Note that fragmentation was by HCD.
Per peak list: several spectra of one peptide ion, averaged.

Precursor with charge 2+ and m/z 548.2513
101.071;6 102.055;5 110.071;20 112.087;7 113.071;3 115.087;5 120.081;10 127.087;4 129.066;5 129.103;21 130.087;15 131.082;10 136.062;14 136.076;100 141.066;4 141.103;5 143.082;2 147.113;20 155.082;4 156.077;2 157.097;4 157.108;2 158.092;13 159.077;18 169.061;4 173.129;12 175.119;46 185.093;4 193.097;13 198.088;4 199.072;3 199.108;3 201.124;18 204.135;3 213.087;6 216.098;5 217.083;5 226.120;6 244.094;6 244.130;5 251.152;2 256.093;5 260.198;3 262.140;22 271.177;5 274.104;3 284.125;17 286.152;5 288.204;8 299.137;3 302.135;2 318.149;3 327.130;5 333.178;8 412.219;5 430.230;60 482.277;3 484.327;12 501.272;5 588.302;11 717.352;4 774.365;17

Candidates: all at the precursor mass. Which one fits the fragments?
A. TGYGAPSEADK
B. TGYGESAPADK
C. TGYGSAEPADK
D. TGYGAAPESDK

The peptide is TGYGESAPADK (B).

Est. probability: 0.99
Peak labels:
ion	m/z
y1+	147.113
y2+	262.140
y3+	333.178
y4+	430.230
y5+	501.272
y6+	588.302
y7+	717.352
y8+	774.365
b2+	159.077
y1-H2O+	129.103
y1-NH3+	130.087
y2-H2O+	244.130
y4-H2O+	412.219
b2-H2O+	141.066
a2+	131.082
internal ES-H2O	199.072
internal ES	217.083
internal GES-H2O	256.093
internal GES	274.104
internal PAD	284.125
immonium E	102.055
immonium Y	136.076